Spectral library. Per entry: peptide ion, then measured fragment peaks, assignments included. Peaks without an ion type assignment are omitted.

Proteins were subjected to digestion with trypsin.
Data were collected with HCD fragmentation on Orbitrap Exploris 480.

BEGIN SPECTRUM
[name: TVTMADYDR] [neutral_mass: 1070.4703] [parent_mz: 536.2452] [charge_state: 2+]
idx|m/e|Abund|label
1|104.053|2|immonium M
2|136.076|2|immonium Y
3|173.129|96|a2
4|175.120|13|y1
5|201.125|30|b2
6|205.102|12|internal-TM-CO
7|215.085|1|internal-TM-H2O
8|233.096|5|internal-TM
9|273.122|1|y2-NH3
10|290.150|1|y2
11|302.173|6|b3
12|419.162|2|internal-TMAD
13|436.184|2|y7++
14|453.212|18|y3
15|476.714|1|y8-H2O++
16|551.214|1|y4-NH3
17|568.238|11|y4
18|622.255|2|y5-NH3
19|639.277|41|y5
20|770.318|24|y6
21|853.348|3|y7-H2O
22|871.366|100|y7
23|970.434|2|y8
END SPECTRUM
Posterior probability: 99%

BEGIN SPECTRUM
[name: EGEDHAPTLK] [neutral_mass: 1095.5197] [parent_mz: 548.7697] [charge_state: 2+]
idx|m/e|Abund|label
1|102.056|15|a1
2|110.072|24|immonium H
3|129.103|67|y1-H2O
4|130.087|33|y1-NH3
5|147.114|51|y1
6|159.078|9|a2
7|245.079|13|internal-ED
8|260.199|12|y2
9|458.303|31|y4
10|484.244|19|y9++
11|529.334|20|y5
12|539.766|100|parent-H2O++
13|568.209|11|b5
14|621.236|35|b6-H2O
15|639.241|26|b6
16|666.388|11|y6
17|819.336|17|b8-H2O
18|837.349|12|b8
19|950.430|10|b9
END SPECTRUM
Posterior probability: 99%